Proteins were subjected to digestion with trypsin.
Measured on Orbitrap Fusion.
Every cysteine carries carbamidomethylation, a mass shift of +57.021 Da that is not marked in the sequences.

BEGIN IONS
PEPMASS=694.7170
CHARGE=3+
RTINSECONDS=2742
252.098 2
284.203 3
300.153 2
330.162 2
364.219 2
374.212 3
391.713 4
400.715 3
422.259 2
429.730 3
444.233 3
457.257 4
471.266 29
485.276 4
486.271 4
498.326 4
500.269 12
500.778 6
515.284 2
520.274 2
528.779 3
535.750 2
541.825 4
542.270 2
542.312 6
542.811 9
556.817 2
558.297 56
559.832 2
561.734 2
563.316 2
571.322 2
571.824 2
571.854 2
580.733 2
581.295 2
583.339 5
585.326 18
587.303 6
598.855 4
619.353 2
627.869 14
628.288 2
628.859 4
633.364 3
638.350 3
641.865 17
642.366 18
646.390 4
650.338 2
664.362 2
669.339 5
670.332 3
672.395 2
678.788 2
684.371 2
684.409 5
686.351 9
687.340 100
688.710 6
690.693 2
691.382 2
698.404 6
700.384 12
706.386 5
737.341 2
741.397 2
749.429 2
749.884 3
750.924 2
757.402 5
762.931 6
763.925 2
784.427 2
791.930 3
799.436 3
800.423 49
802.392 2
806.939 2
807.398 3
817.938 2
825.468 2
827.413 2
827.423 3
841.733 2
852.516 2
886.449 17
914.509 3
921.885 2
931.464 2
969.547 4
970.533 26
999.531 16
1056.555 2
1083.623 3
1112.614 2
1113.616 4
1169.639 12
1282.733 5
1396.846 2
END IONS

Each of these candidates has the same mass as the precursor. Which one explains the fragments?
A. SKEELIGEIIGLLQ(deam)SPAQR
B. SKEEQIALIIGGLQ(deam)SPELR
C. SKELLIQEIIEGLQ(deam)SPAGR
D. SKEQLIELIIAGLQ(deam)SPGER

A = SKEELIGEIIGLLQ(deam)SPAQR.

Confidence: firm, 99%
Marked peaks: y6 (687.340) | y5 (558.297) | y7 (800.423) | y4 (471.266) | y9 (970.533) | b11++ (585.326) | b12++ isotope (642.366) | b8 (886.449) | b12++ (641.865) | b9 (999.531) | b11 (1169.639) | b9++ (500.269) | b6 (700.384) | b5 (587.303) | p-H2O+++ (688.710) | b14++ (762.931) | b13++ (698.404) | y10++ (542.312) | b7 (757.402) | b12 (1282.733) | y7-H2O++ (391.713) | y8++ (457.257) | y11++ (598.855) | y3 (374.212) | y7++ (400.715) | y10 (1083.623) | a6 (672.395) | b10 (1112.614) | int. LQ(deam)S (330.162) | int. IGE (300.153) | b10++ (556.817)